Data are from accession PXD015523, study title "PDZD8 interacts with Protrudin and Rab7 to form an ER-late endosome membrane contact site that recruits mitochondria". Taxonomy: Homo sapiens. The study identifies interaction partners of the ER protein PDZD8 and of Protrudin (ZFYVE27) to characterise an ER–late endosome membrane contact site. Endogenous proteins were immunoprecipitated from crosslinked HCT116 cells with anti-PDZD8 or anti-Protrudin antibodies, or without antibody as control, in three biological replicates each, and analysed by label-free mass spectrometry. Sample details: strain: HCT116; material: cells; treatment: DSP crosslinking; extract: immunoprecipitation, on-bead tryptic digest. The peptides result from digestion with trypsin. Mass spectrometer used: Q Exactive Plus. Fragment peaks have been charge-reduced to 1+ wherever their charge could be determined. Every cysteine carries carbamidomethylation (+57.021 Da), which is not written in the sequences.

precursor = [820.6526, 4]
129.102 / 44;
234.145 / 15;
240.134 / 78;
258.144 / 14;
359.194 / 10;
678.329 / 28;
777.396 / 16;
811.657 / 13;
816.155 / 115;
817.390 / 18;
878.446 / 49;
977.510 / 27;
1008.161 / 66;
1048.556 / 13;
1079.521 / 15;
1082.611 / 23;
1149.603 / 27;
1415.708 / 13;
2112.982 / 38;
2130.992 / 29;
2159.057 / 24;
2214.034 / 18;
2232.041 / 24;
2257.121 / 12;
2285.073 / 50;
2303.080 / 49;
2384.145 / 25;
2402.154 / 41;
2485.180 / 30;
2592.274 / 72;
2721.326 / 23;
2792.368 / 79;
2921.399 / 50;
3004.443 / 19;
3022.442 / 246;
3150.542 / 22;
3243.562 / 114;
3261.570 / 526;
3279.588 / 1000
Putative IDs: {"EKTEAEPTHVNEEKLEHETAVTVSEEVSK": "firm, 99%"}
Mass error: +0.7 ppm
Intensity explained: 77%
Cleavages seen: 16 of 28
Species: Homo sapiens
Labelled peaks:
129.102 / 44 y1-H2O;
234.145 / 15 y2;
240.134 / 78 b2-H2O;
258.144 / 14 b2;
359.194 / 10 b3;
678.329 / 28 y6;
777.396 / 16 y7;
811.657 / 13 ?;
816.155 / 115 precursor-H2O⁴⁺;
817.390 / 18 ?;
878.446 / 49 y8;
977.510 / 27 y9;
1008.161 / 66 y27³⁺;
1048.556 / 13 y10;
1079.521 / 15 y19²⁺;
1082.611 / 23 ?;
1149.603 / 27 y11;
1415.708 / 13 y13;
2112.982 / 38 b18-H2O;
2130.992 / 29 b18;
2159.057 / 24 ?;
2214.034 / 18 b19-H2O;
2232.041 / 24 b19;
2257.121 / 12 y20;
2285.073 / 50 b20-H2O;
2303.080 / 49 b20;
2384.145 / 25 b21-H2O;
2402.154 / 41 b21;
2485.180 / 30 b22-H2O;
2592.274 / 72 y23;
2721.326 / 23 y24;
2792.368 / 79 y25;
2921.399 / 50 y26;
3004.443 / 19 y27-H2O;
3022.442 / 246 y27;
3150.542 / 22 y28;
3243.562 / 114 ?;
3261.570 / 526 ?;
3279.588 / 1000 precursor